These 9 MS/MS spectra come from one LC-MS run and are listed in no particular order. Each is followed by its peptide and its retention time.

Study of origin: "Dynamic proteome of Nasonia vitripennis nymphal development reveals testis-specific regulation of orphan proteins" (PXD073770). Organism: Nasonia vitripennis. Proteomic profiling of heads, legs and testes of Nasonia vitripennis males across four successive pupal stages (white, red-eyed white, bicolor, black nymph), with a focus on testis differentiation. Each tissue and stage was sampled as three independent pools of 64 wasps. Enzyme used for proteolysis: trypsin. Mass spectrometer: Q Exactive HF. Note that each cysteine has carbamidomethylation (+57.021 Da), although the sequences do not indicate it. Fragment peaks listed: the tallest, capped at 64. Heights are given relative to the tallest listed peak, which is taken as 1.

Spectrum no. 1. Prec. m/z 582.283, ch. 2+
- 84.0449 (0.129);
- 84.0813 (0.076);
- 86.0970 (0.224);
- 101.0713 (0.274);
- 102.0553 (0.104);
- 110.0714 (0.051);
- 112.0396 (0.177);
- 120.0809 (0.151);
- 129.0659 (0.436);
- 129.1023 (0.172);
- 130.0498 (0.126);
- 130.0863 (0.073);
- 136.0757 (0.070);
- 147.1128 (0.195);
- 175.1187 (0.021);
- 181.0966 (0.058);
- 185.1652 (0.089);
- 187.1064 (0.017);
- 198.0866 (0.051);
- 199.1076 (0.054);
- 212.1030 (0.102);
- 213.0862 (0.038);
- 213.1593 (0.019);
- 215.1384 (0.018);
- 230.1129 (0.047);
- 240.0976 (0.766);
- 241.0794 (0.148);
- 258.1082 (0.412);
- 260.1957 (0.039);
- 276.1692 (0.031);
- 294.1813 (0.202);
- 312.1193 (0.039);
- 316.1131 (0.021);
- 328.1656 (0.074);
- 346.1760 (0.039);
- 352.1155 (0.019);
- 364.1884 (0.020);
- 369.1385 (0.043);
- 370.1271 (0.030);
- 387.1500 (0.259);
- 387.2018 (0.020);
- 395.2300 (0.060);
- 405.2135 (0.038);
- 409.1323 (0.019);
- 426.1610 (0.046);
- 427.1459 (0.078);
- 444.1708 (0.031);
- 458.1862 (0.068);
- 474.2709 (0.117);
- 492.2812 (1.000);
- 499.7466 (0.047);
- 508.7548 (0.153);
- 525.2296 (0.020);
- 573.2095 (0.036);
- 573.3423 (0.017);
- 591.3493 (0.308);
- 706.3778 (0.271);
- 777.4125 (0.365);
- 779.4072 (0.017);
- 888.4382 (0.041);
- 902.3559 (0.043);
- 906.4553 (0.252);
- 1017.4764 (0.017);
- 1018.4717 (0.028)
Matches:
  [Acetyl]-SQEADVPTFK (firm, 99%)
What each peak is:
  84.0449 imm. E-H2O
  84.0813 imm. K-NH3
  101.0713 imm. Q
  102.0553 a1
  120.0809 imm. F
  129.1023 y1-H2O
  130.0498 b1
  130.0863 y1-NH3
  147.1128 y1
  181.0966 PT-H2O internal
  199.1076 PT internal
  230.1129 a2
  240.0976 b2-H2O
  241.0794 b2-NH3
  258.1082 b2
  276.1692 y2-H2O
  294.1813 y2
  316.1131 EAD internal
  328.1656 PTF-H2O internal
  346.1760 PTF internal
  369.1385 b3-H2O
  370.1271 b3-NH3
  387.1500 b3
  395.2300 y3
  444.1708 QEAD internal
  458.1862 b4
  474.2709 y4-H2O
  492.2812 y4
  508.7548 y9-H2O++
  573.2095 b5
  573.3423 y5-H2O
  591.3493 y5
  706.3778 y6
  777.4125 y7
  888.4382 y8-H2O
  906.4553 y8
Retention time: 57.0 min

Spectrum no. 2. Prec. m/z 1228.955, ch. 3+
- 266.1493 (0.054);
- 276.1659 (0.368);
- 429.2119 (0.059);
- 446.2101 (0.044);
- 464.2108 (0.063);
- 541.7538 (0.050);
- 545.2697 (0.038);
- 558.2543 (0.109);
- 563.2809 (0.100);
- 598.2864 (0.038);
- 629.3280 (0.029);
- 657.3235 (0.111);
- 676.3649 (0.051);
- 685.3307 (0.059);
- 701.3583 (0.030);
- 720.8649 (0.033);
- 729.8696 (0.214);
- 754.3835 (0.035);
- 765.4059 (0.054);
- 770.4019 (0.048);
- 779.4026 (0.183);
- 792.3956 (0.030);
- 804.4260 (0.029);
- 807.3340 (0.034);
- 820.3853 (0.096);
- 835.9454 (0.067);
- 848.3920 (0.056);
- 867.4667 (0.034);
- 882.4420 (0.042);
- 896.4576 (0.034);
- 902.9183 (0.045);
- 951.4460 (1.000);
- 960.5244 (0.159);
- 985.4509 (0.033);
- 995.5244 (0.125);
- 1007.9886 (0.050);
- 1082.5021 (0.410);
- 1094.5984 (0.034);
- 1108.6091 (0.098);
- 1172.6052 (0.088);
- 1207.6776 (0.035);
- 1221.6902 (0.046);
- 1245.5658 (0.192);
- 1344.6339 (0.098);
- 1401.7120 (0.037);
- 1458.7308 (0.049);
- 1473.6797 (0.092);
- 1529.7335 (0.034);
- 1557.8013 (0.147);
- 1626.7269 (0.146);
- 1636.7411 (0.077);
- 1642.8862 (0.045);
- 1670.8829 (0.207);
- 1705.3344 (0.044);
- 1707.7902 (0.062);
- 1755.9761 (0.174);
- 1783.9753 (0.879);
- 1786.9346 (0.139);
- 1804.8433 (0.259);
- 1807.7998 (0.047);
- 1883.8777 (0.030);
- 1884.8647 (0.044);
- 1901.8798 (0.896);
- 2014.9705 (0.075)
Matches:
  AFSSAVIQRPDTQGVILPPAYEVYPHYFFDTR (firm, 99%)
What each peak is:
  266.1493 PPA internal
  276.1659 y2
  429.2119 PPAY internal
  464.2108 b5
  541.7538 y8++
  545.2697 b6-H2O
  558.2543 PPAYE internal
  563.2809 b6
  598.2864 PDTQGV internal
  657.3235 PPAYEV internal
  676.3649 b7
  685.3307 y5
  701.3583 b13++
  720.8649 b14-H2O++
  729.8696 b14++
  770.4019 b15-H2O++
  779.4026 b15++
  804.4260 b8
  835.9454 b16++
  848.3920 y6
  902.9183 y14++
  951.4460 y15++
  960.5244 b9
  985.4509 y7
  1007.9886 y16++
  1082.5021 y8
  1172.6052 b11
  1245.5658 y9
  1344.6339 y10
  1401.7120 b13
  1458.7308 b14
  1473.6797 y11
  1557.8013 b15
  1636.7411 y12
  1642.8862 a16
  1670.8829 b16
  1705.3344 b30++
  1707.7902 y13
  1755.9761 a17
  1783.9753 b17
  1804.8433 y14
  1883.8777 y15-H2O
  1884.8647 y15-NH3
  1901.8798 y15
  2014.9705 y16
Retention time: 81.7 min

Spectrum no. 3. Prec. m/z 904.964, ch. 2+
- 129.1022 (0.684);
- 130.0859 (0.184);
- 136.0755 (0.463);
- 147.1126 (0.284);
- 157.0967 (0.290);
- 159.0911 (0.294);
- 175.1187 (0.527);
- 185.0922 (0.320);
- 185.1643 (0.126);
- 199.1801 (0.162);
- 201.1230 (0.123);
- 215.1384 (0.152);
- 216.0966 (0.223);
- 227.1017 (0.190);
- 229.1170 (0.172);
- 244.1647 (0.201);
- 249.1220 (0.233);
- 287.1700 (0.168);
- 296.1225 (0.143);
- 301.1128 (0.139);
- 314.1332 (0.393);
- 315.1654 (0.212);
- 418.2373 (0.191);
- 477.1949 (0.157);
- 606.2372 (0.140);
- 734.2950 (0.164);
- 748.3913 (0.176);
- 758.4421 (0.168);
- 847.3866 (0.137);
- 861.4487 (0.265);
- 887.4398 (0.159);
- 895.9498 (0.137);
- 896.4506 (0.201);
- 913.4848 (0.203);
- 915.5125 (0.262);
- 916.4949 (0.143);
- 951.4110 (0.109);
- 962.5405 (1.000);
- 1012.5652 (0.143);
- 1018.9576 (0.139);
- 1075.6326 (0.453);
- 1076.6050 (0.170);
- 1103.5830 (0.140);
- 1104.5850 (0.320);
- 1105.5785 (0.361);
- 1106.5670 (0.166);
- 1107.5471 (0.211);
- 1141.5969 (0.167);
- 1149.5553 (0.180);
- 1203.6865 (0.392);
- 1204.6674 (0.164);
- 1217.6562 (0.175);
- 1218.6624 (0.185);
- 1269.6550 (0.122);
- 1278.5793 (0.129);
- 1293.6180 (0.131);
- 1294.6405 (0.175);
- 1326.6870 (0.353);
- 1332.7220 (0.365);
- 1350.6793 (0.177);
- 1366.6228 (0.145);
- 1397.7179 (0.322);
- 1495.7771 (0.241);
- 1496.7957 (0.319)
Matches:
  SPEYEQLGFNLLKDR (firm, 99%)
What each peak is:
  136.0755 imm. Y
  157.0967 a2
  175.1187 y1
  185.0922 b2
  227.1017 PE internal
  296.1225 b3-H2O
  314.1332 b3
  418.2373 y3
  477.1949 b4
  606.2372 b5
  734.2950 b6
  748.3913 y12++
  758.4421 y6
  847.3866 b7
  861.4487 y14++
  895.9498 parent-H2O++
  896.4506 parent-NH3++
  962.5405 y8
  1075.6326 y9
  1203.6865 y10
  1278.5793 b11
  1332.7220 y11
  1495.7771 y12
Retention time: 72.9 min

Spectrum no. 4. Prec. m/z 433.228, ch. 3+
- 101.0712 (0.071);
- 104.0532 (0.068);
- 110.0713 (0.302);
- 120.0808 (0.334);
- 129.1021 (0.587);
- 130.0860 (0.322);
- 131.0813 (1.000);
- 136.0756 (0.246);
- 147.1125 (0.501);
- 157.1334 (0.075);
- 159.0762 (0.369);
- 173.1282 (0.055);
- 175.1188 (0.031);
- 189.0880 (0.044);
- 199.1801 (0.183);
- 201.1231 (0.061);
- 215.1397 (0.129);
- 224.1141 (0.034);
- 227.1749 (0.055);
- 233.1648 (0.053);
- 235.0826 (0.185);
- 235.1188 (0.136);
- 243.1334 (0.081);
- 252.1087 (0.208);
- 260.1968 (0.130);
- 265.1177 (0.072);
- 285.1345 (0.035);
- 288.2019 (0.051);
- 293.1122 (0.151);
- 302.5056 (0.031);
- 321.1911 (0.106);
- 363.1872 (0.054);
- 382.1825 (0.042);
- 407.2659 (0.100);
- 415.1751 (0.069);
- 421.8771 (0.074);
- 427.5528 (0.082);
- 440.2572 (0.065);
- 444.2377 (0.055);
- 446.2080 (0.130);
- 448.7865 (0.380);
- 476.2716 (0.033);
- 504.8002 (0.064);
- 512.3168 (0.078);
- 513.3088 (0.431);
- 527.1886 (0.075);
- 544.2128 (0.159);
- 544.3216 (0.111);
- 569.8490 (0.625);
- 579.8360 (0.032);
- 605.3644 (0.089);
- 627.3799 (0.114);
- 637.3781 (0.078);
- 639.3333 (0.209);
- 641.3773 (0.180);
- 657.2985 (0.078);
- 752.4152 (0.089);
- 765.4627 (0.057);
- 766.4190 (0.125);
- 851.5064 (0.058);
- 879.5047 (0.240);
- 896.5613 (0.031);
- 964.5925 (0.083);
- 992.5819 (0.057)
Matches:
  NHYELPHFIK (firm, 99%)
What each peak is:
  110.0713 imm. H
  120.0808 imm. F
  129.1021 y1-H2O
  130.0860 y1-NH3
  136.0756 imm. Y
  147.1125 y1
  224.1141 a2
  235.0826 b2-NH3
  252.1087 b2
  260.1968 y2
  321.1911 y5++
  407.2659 y3
  415.1751 b3
  427.5528 parent-NH3+++
  446.2080 b7++
  527.1886 b4-NH3
  544.2128 b4
  544.3216 y4
  641.3773 y5
  657.2985 b5
Retention time: 43.7 min

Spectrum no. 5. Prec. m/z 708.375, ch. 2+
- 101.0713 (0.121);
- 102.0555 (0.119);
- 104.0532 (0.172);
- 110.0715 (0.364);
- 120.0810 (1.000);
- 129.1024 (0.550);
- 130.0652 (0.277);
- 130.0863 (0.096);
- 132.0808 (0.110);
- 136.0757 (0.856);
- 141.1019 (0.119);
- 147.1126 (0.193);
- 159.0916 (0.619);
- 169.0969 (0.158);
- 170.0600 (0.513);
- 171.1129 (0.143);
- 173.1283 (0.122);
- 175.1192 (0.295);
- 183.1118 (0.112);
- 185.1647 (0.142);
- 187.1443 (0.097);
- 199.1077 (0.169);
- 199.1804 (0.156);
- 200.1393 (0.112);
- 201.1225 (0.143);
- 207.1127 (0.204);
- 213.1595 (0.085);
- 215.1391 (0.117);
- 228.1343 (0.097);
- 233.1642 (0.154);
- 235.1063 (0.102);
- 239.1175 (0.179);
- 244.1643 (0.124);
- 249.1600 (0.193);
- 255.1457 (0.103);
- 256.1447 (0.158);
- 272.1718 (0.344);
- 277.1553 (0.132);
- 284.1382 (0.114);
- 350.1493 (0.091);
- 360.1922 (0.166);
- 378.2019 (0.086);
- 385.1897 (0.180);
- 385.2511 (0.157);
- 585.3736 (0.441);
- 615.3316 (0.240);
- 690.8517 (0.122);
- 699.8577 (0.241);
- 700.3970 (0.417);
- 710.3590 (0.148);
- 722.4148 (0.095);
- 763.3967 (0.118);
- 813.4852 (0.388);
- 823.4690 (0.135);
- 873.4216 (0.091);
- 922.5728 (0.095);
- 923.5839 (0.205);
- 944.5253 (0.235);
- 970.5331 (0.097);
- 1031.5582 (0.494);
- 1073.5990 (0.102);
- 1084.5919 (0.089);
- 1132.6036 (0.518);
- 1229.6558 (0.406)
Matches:
  WPTSMLDSILPR (good, 90%)
What each peak is:
  104.0532 imm. M
  159.0916 imm. W
  175.1192 y1
  255.1457 y2-NH3
  256.1447 a2
  272.1718 y2
  284.1382 b2
  385.1897 b3
  385.2511 y3
  585.3736 y5
  615.3316 y11++
  699.8577 parent-NH3++
  700.3970 y6
  813.4852 y7
  944.5253 y8
  1031.5582 y9
  1132.6036 y10
  1229.6558 y11
Retention time: 84.5 min

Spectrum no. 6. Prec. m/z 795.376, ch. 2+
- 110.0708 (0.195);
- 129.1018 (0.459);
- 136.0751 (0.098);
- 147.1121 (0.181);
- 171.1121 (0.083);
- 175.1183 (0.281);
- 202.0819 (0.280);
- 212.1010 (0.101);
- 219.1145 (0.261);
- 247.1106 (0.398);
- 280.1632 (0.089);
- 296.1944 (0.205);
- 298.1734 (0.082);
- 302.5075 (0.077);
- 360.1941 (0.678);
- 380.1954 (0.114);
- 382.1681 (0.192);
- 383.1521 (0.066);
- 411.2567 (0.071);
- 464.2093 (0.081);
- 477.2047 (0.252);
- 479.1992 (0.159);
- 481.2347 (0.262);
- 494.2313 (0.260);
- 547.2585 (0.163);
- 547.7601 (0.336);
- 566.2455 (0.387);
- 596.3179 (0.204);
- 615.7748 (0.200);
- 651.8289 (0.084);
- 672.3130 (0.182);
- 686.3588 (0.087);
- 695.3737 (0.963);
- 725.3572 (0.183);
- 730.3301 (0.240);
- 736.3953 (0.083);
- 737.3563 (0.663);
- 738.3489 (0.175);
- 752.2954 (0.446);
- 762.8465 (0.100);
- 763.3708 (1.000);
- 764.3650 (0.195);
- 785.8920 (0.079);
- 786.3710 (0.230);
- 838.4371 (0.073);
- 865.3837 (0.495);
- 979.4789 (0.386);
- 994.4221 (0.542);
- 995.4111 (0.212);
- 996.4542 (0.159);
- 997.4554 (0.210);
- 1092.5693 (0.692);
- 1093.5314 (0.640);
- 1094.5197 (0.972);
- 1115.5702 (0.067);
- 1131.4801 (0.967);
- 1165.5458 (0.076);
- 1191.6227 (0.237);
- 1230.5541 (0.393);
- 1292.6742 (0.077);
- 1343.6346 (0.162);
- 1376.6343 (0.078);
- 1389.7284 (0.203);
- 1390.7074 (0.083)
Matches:
  M[Oxidation]VLVHELGSEGCSR (firm, 99%)
What each peak is:
  110.0708 imm. H
  171.1121 LG internal
  175.1183 y1
  219.1145 a2
  247.1106 b2
  296.1944 b3-CH4SO
  360.1941 b3
  479.1992 y4
  566.2455 y10++
  596.3179 b5
  615.7748 y11++
  672.3130 y12++
  725.3572 b6
  752.2954 y7
  763.3708 parent-CH4SO++
  786.3710 parent-H2O++
  838.4371 b7
  865.3837 y8
  994.4221 y9
  1093.5314 b10-H2O
  1131.4801 y10
  1230.5541 y11
  1343.6346 y12
Retention time: 31.6 min

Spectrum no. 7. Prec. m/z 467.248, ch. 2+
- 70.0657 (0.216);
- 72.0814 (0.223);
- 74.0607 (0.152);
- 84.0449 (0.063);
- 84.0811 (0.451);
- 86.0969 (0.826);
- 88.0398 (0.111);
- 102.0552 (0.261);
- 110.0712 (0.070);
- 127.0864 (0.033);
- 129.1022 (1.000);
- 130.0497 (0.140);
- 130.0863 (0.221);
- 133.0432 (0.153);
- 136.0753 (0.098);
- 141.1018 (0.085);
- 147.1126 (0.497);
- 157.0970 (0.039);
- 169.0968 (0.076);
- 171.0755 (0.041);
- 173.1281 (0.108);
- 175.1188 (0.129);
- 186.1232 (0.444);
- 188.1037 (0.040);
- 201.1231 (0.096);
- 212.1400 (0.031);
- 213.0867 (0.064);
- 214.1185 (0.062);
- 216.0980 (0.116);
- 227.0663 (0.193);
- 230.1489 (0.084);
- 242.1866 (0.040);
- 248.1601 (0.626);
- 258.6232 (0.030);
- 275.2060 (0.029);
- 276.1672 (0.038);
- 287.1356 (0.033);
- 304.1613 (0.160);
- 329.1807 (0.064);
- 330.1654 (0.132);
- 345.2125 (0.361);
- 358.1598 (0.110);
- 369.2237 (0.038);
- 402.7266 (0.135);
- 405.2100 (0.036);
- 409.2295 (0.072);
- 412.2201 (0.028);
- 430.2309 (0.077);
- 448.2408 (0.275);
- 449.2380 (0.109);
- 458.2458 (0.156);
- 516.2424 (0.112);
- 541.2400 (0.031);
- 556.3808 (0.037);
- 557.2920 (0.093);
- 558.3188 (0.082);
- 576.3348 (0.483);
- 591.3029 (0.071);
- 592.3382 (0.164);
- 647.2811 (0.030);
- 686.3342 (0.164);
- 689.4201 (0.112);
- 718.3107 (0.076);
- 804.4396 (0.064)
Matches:
  [Acetyl]-SDIKAETK (firm, 99%)
What each peak is:
  74.0607 imm. T
  84.0449 imm. E-H2O
  84.0811 imm. K-NH3
  86.0969 imm. L/I
  88.0398 imm. D
  102.0552 a1
  129.1022 y1-H2O
  130.0497 b1
  130.0863 y1-NH3
  147.1126 y1
  227.0663 b2-H2O
  230.1489 y2-H2O
  242.1866 IK internal
  248.1601 y2
  329.1807 KAE internal
  330.1654 a3
  345.2125 y6++
  358.1598 b3
  402.7266 y7++
  430.2309 y4-H2O
  448.2408 y4
  458.2458 parent-H2O++
  557.2920 b5
  558.3188 y5-H2O
  576.3348 y5
  686.3342 b6
  689.4201 y6
  804.4396 y7
Retention time: 16.2 min

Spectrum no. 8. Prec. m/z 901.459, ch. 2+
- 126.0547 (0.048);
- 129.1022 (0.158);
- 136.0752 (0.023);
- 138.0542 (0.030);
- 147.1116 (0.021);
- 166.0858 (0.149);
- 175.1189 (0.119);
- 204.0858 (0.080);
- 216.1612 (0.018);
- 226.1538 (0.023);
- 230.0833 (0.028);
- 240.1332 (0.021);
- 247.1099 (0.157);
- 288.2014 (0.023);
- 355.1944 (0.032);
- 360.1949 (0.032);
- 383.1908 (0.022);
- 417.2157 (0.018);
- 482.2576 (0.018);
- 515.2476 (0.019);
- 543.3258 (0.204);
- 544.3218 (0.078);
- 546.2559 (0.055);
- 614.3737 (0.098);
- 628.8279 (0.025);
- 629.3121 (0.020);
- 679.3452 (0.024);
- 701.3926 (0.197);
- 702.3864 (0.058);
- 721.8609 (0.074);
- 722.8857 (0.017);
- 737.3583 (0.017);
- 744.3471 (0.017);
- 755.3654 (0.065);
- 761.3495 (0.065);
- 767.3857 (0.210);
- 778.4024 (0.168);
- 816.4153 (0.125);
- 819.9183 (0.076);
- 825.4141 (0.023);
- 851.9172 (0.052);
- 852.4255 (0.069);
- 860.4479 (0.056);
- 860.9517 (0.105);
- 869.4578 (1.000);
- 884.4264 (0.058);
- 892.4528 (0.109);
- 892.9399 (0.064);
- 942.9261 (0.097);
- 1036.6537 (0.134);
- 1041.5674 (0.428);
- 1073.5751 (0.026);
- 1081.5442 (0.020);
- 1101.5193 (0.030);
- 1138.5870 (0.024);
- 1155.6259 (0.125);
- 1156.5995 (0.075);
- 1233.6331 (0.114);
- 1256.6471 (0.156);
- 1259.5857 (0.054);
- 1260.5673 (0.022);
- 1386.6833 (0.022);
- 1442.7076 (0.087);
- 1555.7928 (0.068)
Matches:
  VM[Oxidation]LGETNPKDSAPGTIR (firm, 99%)
What each peak is:
  175.1189 y1
  226.1538 PK internal
  247.1099 b2
  288.2014 y2
  360.1949 b3
  417.2157 b4
  482.2576 b5-CH4SO
  543.3258 y5
  546.2559 b5
  614.3737 y6
  628.8279 y12++
  701.3926 y7
  721.8609 y14++
  761.3495 b7
  778.4024 y15++
  816.4153 y8
  819.9183 y16-CH4SO++
  851.9172 y16++
  852.4255 y16++ isotope
  869.4578 parent-CH4SO++
  892.4528 parent-H2O++
  892.9399 parent-NH3++
  1041.5674 y10
  1101.5193 b10
  1138.5870 y11-NH3
  1155.6259 y11
  1256.6471 y12
  1259.5857 b12
  1442.7076 y14
  1555.7928 y15
Retention time: 33.4 min

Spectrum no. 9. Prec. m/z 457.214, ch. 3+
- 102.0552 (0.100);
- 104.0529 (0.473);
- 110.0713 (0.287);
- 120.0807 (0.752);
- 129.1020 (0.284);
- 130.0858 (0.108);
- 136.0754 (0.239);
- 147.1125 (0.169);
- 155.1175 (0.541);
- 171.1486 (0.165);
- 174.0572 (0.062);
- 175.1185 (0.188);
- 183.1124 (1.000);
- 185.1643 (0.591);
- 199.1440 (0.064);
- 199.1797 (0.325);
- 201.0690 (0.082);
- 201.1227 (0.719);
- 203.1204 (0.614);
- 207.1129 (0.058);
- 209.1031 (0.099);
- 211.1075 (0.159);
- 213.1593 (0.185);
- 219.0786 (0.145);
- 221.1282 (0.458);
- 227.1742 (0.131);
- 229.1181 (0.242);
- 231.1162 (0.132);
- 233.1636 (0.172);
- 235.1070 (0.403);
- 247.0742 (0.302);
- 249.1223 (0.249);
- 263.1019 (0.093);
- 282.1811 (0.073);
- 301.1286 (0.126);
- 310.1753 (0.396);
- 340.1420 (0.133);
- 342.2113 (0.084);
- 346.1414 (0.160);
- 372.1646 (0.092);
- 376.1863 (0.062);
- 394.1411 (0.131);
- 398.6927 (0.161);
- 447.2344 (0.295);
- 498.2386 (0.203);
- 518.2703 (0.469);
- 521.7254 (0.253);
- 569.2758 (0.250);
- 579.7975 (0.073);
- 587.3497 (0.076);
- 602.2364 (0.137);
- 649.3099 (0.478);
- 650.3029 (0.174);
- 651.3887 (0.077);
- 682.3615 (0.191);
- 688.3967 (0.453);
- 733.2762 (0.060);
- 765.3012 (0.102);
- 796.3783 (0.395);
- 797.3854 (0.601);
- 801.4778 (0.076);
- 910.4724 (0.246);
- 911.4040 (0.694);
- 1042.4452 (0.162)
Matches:
  EVVMDFMAHYK (firm, 99%)
What each peak is:
  102.0552 a1
  104.0529 imm. M
  110.0713 imm. H
  120.0807 imm. F
  129.1020 y1-H2O
  130.0858 y1-NH3
  136.0754 imm. Y
  147.1125 y1
  201.1227 a2
  211.1075 b2-H2O
  229.1181 b2
  310.1753 y2
  340.1420 MAH internal
  346.1414 VMD internal
  372.1646 AHY internal
  394.1411 MDF internal
  398.6927 y6++
  447.2344 y3
  518.2703 y4
  521.7254 y8++
  649.3099 y5
  796.3783 y6
  911.4040 y7
  1042.4452 y8
Probably mixed in: VITFIDLAGHER (3+, m/z 457.59): y1 175.1185, b2 213.1593, y4 498.2386, y5 569.2758, y6 682.3615, y7 797.3854, y8 910.4724
Retention time: 64.0 min